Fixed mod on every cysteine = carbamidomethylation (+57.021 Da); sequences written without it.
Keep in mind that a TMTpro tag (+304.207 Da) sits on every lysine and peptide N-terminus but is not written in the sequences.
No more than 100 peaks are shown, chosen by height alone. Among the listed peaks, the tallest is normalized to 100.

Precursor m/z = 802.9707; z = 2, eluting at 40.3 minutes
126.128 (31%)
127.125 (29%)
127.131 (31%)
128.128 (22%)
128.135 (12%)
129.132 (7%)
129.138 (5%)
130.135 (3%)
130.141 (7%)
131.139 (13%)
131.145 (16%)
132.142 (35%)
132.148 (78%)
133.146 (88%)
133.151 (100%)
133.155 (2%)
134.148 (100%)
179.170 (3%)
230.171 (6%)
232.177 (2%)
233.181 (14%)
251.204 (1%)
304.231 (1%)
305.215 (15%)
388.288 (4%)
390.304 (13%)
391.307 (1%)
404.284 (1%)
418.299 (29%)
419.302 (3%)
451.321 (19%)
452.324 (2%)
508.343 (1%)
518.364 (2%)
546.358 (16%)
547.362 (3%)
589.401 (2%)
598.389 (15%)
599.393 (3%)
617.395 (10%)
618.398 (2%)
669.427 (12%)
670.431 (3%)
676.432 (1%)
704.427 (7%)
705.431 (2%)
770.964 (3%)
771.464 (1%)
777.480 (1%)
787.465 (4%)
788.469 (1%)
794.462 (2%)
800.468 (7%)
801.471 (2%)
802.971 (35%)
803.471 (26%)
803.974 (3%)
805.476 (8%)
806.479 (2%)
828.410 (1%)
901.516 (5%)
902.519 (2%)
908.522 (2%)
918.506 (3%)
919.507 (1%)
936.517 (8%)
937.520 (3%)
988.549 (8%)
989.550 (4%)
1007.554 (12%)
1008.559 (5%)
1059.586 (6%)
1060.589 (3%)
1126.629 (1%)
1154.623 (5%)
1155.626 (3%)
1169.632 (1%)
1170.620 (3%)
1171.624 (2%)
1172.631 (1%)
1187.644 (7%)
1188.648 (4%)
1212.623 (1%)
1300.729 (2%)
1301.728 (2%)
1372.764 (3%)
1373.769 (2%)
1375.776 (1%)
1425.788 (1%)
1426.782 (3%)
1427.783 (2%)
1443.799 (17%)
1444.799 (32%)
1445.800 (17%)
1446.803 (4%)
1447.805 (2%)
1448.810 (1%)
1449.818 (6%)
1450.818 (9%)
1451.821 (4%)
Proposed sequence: IQASTMAFK (confident, 99%)
Modified residues: only the fixed ones
Monoisotopic mass: 1603.9253 Da
Mass error: +1.0 ppm
Intensity explained: 86%
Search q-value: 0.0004
Protein's organism: Homo sapiens
Measured neutral mass: 1603.927 Da
Labelled peaks:
126.128 tag reporter
127.125 tag reporter
127.131 tag reporter
128.128 tag reporter
128.135 tag reporter
129.132 tag reporter
129.138 tag reporter
130.135 tag reporter
130.141 tag reporter
131.139 tag reporter
131.145 tag reporter
132.142 tag reporter
132.148 tag reporter
133.146 tag reporter
133.151 tag reporter
133.155 tag reporter
134.148 tag reporter
305.215 cleaved tag
390.304 a1
391.307 a1 isotope
418.299 b1
419.302 b1 isotope
451.321 y1
452.324 y1 isotope
518.364 a2
546.358 b2
547.362 b2 isotope
589.401 a3
598.389 y2
599.393 y2 isotope
617.395 b3
618.398 b3 isotope
669.427 y3
670.431 y3 isotope
676.432 a4
704.427 b4
705.431 b4 isotope
777.480 a5
787.465 b5-H2O
788.469 b5-H2O isotope
794.462 precursor-NH3 2+
800.468 y4
801.471 y4 isotope
802.971 precursor 2+
803.471 precursor 2+ isotope
803.974 precursor 2+ 2nd isotope
805.476 b5
806.479 b5 isotope
901.516 y5
902.519 y5 isotope
908.522 a6
918.506 b6-H2O
919.507 b6-H2O isotope
936.517 b6
937.520 b6 isotope
988.549 y6
989.550 y6 isotope
1007.554 b7
1008.559 b7 isotope
1059.586 y7
1060.589 y7 isotope
1126.629 a8
1154.623 b8
1155.626 b8 isotope
1169.632 y8-H2O
1170.620 y8-NH3
1171.624 y8-NH3 isotope
1172.631 y8-NH3 2nd isotope
1187.644 y8
1188.648 y8 isotope

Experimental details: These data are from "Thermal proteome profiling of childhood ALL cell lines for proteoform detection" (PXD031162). The biological source of the sample is Homo sapiens. Digestion was done with trypsin. Acquisition details: instrument Q Exactive HF, fragmentation HCD.